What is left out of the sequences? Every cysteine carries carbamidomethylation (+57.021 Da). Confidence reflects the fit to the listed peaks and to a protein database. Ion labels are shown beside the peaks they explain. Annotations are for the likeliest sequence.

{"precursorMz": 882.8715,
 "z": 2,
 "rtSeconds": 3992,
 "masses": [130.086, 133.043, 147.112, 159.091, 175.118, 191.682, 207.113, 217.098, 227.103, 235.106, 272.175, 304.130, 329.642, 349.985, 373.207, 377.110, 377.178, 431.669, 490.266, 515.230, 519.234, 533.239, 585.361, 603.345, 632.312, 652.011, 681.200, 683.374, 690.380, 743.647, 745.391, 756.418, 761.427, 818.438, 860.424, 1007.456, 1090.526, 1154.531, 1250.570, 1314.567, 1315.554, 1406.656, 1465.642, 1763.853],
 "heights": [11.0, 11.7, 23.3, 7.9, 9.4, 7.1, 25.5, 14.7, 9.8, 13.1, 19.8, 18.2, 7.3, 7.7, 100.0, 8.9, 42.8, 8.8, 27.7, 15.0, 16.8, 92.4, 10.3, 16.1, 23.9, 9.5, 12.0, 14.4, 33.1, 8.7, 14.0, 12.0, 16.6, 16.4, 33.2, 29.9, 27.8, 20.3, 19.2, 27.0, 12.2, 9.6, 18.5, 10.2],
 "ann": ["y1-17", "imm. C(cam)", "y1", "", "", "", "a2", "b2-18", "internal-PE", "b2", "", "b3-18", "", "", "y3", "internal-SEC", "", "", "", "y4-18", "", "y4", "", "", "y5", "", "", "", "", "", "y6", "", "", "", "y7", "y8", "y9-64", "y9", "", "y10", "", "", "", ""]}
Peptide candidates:
- FSSECFM[+15.9949]DLVCPEK (firm)
Chemical formula: C75H113N17O26S3; Monoisotopic mass: 1763.7205 Da; Precursor error: +4.5 ppm; Intensity explained: 58%; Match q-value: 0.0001; Protein: Slit homolog 3 protein (Slit3, Q9WVB4); Location: 495-508; Taxon: Mus musculus; Measured neutral mass: 1763.728 Da; Order not fixed by the main ion series: F1-S2, S3-E4, P12-E13

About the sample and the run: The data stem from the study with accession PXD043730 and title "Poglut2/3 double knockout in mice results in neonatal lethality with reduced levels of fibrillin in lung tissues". Species sampled: Mus musculus. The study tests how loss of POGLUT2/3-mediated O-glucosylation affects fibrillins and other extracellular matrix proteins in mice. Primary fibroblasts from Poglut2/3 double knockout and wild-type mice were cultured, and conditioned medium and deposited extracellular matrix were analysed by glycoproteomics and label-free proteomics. Proteolysis was carried out with trypsin. How were the spectra acquired? On Q Exactive, using HCD.